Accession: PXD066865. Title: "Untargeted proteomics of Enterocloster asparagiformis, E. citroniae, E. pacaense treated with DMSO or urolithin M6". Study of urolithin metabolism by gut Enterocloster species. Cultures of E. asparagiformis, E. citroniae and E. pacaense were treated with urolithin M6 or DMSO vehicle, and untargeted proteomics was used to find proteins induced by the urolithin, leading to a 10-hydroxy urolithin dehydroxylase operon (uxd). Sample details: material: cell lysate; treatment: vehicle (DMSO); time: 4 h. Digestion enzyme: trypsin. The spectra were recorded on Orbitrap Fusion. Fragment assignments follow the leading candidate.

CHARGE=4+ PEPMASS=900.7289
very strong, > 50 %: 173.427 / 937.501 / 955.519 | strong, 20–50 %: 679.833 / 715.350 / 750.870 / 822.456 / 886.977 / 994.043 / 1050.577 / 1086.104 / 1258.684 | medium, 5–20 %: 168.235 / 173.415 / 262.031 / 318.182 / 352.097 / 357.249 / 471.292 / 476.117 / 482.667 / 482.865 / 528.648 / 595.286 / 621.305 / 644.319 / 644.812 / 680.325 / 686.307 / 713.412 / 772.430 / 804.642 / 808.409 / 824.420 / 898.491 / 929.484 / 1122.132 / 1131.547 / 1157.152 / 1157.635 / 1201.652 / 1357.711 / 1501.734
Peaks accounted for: int(GFL) (318.18), y3 (357.25), y4 (471.29), y6 (713.41), y16++ (822.46), y17++ (886.98), y8 (898.49), y18++ (937.50), y9 (955.52), y19++ (994.04), y20++ (1050.58), y21++ (1086.10), y23++ (1157.15), y11 (1201.65), y12 (1258.68)
Proposed peptide: IADEEQGFLQGVAAALLTETGKVGFVGGQEINPIK - 0.90
Formula: C161H259N41O52 | Monoisotopic mass: 3598.8883 Da | Precursor mass error: -0.5 ppm | Intensity explained: 43% | Cleavages seen: 14 of 34 | Protein match: Basic membrane protein (CLOSTASPAR_02179, C0CYV2) | Protein positions: 163-197 | Taxon: [Clostridium] asparagiforme | Order not fixed by the main ion series: I1-V12, T20-V23, F25-V26, G28-Q29, E30-I31, P33-K35